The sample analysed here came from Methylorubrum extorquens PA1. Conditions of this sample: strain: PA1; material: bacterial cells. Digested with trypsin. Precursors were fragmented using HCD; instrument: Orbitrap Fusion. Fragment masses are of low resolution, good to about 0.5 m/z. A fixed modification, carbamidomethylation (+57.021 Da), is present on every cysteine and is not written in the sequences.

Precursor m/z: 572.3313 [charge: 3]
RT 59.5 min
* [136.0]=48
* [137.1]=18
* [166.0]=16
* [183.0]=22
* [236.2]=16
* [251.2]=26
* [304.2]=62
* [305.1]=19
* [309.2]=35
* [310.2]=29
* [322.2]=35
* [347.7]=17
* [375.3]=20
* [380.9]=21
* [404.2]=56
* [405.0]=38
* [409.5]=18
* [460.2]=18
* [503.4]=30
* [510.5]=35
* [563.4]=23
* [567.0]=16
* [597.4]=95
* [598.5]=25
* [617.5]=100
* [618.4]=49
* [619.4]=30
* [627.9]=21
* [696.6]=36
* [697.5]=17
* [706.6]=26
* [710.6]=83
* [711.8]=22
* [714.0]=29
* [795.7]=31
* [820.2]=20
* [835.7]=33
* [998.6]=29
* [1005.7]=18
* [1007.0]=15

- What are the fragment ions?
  {"y3 +HPR": 409.5, "y6 +VST": 696.6, "y7 +V": 795.7, "y9 +PI": 1005.7, "y9++": 503.4, "b2 +LH": 251.2, "b3 +A": 322.2, "b7": 710.6, "b8++ +P": 404.2, "b4-H2O": 375.3, "y4 or b10++": 510.5, "y5 or b6": 597.4, "b7 M+1": 711.8}

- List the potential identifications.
  LHAAFGLPIVVSTHPR (99%)

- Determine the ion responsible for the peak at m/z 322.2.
  m/z 322.2 corresponds to b3, i.e. the first 3 residues (LHA), charge 1+.

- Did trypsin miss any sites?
  Missed sites: 0.

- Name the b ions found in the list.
  b2, b3, b7 and b8.